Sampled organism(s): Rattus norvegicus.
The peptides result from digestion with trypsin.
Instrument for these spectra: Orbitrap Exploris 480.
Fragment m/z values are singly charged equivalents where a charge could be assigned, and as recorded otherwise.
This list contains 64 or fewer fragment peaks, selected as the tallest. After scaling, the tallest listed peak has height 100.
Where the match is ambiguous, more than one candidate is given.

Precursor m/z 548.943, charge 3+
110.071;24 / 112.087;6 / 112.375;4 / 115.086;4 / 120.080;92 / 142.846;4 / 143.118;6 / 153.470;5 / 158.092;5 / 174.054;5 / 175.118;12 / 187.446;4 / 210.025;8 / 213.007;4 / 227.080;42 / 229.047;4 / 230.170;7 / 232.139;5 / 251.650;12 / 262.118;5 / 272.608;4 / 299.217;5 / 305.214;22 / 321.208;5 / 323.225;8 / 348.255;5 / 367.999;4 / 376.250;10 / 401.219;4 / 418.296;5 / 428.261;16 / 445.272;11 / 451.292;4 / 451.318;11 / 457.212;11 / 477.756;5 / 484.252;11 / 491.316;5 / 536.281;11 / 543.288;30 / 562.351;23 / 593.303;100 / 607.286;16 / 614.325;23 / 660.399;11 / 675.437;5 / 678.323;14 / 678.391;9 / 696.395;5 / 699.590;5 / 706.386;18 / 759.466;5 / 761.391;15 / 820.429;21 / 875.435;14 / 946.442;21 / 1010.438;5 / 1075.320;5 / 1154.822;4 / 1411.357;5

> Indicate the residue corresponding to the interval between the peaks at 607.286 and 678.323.
For a gap of 71.037, the match is alanine (A), with residue mass 71.037.

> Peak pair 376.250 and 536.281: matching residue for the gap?
The gap equals 160.031 and corresponds to cysteine (C) with carbamidomethylation, which has a residue mass of 160.031.

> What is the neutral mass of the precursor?
1643.807 Da, which is the difference m/z − 1.00728 multiplied by 3.

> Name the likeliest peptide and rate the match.
[TMTpro]-AC[Carbamidomethyl]GLNFADLM[Oxidation]GR (prob. 99%)

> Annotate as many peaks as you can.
{"593.303": "b3", "120.080": "immonium F", "543.288": "y5-CH4SO", "614.325": "y6-CH4SO", "305.214": "cleaved tag", "820.429": "b5", "706.386": "b4", "607.286": "y5", "428.261": "y4-CH4SO", "761.391": "y7-CH4SO", "678.323": "y6", "875.435": "y8-CH4SO", "175.118": "y1", "536.281": "b2", "376.250": "b1", "678.391": "a4", "112.087": "immonium R-NH3", "158.092": "y1-NH3", "232.139": "y2", "262.118": "NF internal", "348.255": "a1"}